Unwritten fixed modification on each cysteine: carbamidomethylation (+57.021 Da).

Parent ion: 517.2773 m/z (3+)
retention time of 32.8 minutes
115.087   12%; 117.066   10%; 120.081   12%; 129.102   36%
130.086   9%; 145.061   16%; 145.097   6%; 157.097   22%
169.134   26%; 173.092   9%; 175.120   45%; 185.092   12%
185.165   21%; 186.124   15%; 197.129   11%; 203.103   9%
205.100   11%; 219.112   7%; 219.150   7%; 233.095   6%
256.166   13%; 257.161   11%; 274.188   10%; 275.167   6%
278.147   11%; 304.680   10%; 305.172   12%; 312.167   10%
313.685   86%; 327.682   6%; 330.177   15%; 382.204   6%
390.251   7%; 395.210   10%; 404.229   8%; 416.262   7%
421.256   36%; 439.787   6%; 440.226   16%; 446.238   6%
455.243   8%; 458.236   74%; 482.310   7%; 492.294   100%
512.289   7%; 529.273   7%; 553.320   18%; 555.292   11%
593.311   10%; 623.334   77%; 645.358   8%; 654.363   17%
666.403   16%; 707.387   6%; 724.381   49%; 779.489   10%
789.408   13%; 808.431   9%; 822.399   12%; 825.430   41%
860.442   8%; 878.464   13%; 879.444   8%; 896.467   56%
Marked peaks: a2 at 117.066 | imm F at 120.081 | b2 at 145.061 | int AT-CO at 145.097 | int PV-CO at 169.134 | int AT at 173.092 | y1 at 175.120 | int TT-H2O at 185.092 | int GK at 186.124 | int PV at 197.129 | int TT at 203.103 | int TM-CO at 205.100 | int AF at 219.112 | int TM at 233.095 | y2-NH3 at 257.161 | y2 at 274.188 | b6++ at 278.147 | b7++ at 327.682 | b4 at 330.177 | y3-NH3 at 404.229 | y3 at 421.256 | b5-H2O at 440.226 | b10-H2O++ at 455.243 | b5 at 458.236 | y4 at 492.294 | b6 at 555.292 | y5 at 623.334 | b7 at 654.363 | b8-H2O at 707.387 | y6 at 724.381 | b9-H2O at 808.431 | y7 at 825.430 | y8-H2O at 878.464 | y8-NH3 at 879.444 | y8 at 896.467
Best hit: GSGKQPVATTMAFVR
Confidence: near certain, 99%
Other candidates: nothing close
Elemental formula: C67H112N20O20S; Monoisotopic mass: 1548.8082 Da; Share of listed intensity explained: 66%; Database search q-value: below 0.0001; From protein: Pyruvate dehydrogenase E1 component (aceE, Q0RFQ0); Position in protein: 508-522; Protein's organism: Frankia alni; Neutral mass: 1548.810 Da; Residues whose order the peaks leave open: G1-S2, G3-K4

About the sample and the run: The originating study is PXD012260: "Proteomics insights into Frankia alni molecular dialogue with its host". The sample was taken from Frankia alni ACN14a. Recorded for this sample: strain: ACN14a. The protease used was trypsin. Spectra from Q Exactive.